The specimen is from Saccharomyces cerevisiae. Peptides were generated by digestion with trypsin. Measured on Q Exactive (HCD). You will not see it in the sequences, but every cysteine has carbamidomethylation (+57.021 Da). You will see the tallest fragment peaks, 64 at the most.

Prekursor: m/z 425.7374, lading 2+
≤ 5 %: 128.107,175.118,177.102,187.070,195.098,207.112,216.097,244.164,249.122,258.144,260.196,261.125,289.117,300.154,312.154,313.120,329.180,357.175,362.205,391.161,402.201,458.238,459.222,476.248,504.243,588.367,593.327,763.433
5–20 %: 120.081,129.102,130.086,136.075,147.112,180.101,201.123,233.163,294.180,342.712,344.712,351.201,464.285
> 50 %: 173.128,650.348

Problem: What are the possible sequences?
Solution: SLGELGFK - 99%

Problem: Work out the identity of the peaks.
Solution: Imm-F = 120.081, y1-H2O = 129.102, y1-NH3 = 130.086, y1 = 147.112, a2 = 173.128, int GE = 187.070, b2 = 201.123, b3 = 258.144, y2 = 294.180, int LGE = 300.154, y3 = 351.201, int GELG = 357.175, y4 = 464.285, y5 = 593.327, y6 = 650.348, y7 = 763.433

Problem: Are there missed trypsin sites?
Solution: None were missed.

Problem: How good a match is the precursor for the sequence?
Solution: From the calculated m/z, 425.7371, an error of +0.7 ppm follows.